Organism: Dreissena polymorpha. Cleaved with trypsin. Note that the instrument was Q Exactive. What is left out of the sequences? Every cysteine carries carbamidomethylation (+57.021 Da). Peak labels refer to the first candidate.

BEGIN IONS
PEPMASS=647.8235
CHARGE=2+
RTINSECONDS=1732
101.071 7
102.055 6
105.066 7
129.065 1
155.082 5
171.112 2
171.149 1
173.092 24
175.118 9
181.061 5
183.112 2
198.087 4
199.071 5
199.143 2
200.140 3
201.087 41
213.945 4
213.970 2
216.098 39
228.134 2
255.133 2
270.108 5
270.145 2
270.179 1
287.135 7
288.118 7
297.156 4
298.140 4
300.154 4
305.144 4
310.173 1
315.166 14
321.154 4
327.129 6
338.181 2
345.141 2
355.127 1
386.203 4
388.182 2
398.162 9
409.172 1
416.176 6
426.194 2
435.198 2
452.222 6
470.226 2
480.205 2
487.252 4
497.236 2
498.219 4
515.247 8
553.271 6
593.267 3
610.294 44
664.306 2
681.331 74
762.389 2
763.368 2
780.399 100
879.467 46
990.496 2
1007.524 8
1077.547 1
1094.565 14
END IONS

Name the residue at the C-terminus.
Residue: arginine (R).

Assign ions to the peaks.
- 101.07: immonium Q
- 102.06: immonium E
- 129.07: internal-AG
- 171.11: internal-VA
- 171.15: internal-VV-CO
- 173.09: a2
- 175.12: y1
- 198.09: internal-SQ-H2O
- 199.14: internal-VV
- 200.14: internal-QV-CO
- 201.09: b2
- 216.10: internal-SQ
- 228.13: internal-QV
- 270.11: b3-H2O
- 270.18: internal-VVA
- 288.12: b3
- 297.16: internal-SQV-H2O
- 315.17: internal-SQV
- 321.15: y2-NH3
- 327.13: internal-ESQ-H2O
- 338.18: y2
- 345.14: internal-ESQ
- 388.18: a4
- 398.16: b4-H2O
- 416.18: b4
- 435.20: y3-NH3
- 452.22: y3
- 487.25: a5
- 497.24: b5-H2O
- 498.22: b5-NH3
- 515.25: b5
- 553.27: y4
- 593.27: y5-NH3
- 610.29: y5
- 664.31: y6-NH3
- 681.33: y6
- 762.39: y7-H2O
- 763.37: y7-NH3
- 780.40: y7
- 879.47: y8
- 990.50: y9-NH3
- 1007.52: y9
- 1094.57: y10

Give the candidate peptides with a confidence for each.
#1 AESQVVAGTNYR (almost certain, 99%)

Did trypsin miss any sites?
There are none.

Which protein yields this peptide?
Cystatin domain-containing protein (DPMN_038025, A0A9D4RQD0), residues 44 to 55; number of other genes with the same peptide: 1.